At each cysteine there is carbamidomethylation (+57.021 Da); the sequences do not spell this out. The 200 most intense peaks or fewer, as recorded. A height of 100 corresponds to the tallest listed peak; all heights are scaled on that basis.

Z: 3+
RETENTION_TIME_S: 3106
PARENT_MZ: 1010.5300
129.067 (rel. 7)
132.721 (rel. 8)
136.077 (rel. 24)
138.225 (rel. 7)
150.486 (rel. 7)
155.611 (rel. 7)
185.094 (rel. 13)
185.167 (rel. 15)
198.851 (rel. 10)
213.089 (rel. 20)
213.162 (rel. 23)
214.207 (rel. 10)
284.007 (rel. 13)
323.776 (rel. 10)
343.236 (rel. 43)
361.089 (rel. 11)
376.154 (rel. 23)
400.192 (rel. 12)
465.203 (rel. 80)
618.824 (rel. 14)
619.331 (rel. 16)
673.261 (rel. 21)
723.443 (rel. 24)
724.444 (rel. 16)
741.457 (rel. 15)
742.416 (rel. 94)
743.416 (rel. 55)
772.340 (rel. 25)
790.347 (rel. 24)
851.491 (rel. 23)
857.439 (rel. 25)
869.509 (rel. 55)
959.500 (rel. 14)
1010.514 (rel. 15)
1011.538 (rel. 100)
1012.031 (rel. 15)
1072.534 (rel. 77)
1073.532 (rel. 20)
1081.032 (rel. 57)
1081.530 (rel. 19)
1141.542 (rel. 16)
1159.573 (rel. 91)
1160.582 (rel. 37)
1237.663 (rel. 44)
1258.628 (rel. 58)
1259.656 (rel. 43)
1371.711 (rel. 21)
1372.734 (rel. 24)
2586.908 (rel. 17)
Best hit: VIIQTSVQPGSSGM[Oxidation]ASVIVSNTDPQSSPVK (90%)
Molecular formula: C128H217N35O47S; Precursor error: +9.7 ppm; From protein: Zinc finger protein 280A (ZNF280A, P59817); Protein positions: 492-521
Interpreted peaks:
SP internal	185.094
a2	185.167
DP internal	213.089
b2	213.162
y3	343.236
b7-H2O	723.443
b7-H2O isotope	724.444
b7	741.457
y7	742.416
y7 isotope	743.416
b8-H2O	851.491
y8	857.439
b8	869.509
y10	1072.534
y10 isotope	1073.532
y22^2	1081.032
y22^2 isotope	1081.530
y11-H2O	1141.542
y11	1159.573
y11 isotope	1160.582
b13-NH3	1237.663
y12	1258.628
y13	1371.711

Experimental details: Taxon: Homo sapiens. Digestion protease: trypsin. The technique used to fragment the peptides was HCD.